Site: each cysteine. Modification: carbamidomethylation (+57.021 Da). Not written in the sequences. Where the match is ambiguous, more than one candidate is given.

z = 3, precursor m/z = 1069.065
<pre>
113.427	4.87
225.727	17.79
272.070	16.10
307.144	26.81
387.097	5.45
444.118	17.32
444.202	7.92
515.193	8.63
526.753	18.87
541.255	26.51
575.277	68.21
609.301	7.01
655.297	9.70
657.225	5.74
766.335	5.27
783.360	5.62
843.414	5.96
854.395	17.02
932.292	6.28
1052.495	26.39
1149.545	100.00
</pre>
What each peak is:
| m/z | ion |
|---|---|
| 307.144 | y2 |
| 444.202 | y3 |
| 541.255 | y4 |
| 655.297 | y5 |
| 783.360 | y6 |
| 854.395 | y7 |
| 1052.495 | y9 |
| 526.753 | y9 2+ |
| 1149.545 | y10 |
| 575.277 | y10 2+ |
| 766.335 | y6-NH3 |
| 272.070 | b2-NH3 |
| 387.097 | b3-NH3 |
| 444.118 | b4-NH3 |
| 657.225 | b6-H2O |
| 932.292 | b8-NH3 |
| 609.301 | internal PPTAQN |
Ranked matches:
1. QCDGVDNCGDGTDEEDCEPPTAQNPHCK (confidence 90%)
Modifications: only the fixed ones

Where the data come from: The sample is from Mus musculus. Recorded for this sample: strain: NIH3T3; material: cell lysate; extract: biotinylated 20(S)-hydroxycholesterol probe pulldown. Proteolytic enzyme: trypsin. Fragmentation: HCD.